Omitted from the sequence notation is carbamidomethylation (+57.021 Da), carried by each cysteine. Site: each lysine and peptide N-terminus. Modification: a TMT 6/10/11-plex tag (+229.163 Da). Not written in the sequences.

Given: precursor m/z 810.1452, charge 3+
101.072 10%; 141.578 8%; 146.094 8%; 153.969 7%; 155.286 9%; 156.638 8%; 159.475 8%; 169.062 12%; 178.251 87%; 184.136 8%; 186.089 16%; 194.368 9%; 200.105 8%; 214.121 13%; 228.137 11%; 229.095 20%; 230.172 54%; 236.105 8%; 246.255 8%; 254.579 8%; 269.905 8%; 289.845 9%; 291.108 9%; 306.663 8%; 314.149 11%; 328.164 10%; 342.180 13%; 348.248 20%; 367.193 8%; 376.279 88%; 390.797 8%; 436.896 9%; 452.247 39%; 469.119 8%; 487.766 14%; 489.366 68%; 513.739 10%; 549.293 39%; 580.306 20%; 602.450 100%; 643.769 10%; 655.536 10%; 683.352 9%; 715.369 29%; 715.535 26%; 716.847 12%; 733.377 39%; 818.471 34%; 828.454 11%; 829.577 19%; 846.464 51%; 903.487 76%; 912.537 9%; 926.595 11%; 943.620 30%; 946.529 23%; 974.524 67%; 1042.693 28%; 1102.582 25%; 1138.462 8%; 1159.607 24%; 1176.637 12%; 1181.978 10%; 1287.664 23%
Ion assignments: 376.279 -> y1 +K, 489.366 -> y2 +L, 602.450 -> y3 +I, 715.535 -> y4 +I, 829.577 -> y5 +N, 943.620 -> y6 +N, 1042.693 -> y7 +V, 549.293 -> b2 +TW[+31.9898], 733.377 -> b4 +PS, 846.464 -> b5 +L, 903.487 -> b6 +G, 974.524 -> b7 +A, 1102.582 -> b8 +Q, 1159.607 -> b9 +G, 1287.664 -> b10 +Q, 926.595 -> y6-NH3, 715.369 -> b4-H2O, 828.454 -> b5-H2O, 818.471 -> a5, 946.529 -> a7, 186.089 -> internal-QG, 200.105 -> internal-AQ, 214.121 -> internal-VN, 228.137 -> internal-QV, 229.095 -> internal-NN, 314.149 -> internal-QGQ, 328.164 -> internal-VNN, 342.180 -> internal-NNI, 101.072 -> imm. Q, 230.172 -> tag ion
Assignment: TW[+31.9898]PSLGAQGQVVNNIILK [high]
Elemental formula: C104[13C]8H184N26[15N]2O31
Calculated mass: 2427.3891 Da
Precursor error: +10.1 ppm
Matched intensity: 69%
Cleavages seen: 15 of 17
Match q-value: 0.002
Protein's organism: Desulfitobacterium hafniense
Order not fixed by the main ion series: T1-W2, P3-S4

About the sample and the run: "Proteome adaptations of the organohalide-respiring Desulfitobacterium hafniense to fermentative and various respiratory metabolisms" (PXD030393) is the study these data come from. Sample source (organism): Desulfitobacterium hafniense DCB-2. Sample details: strain: DCB-2; material: cells; extract: OFF-Gel peptide fraction; fraction: 12. Protease used: trypsin. Instrument: Orbitrap Fusion Lumos, HCD.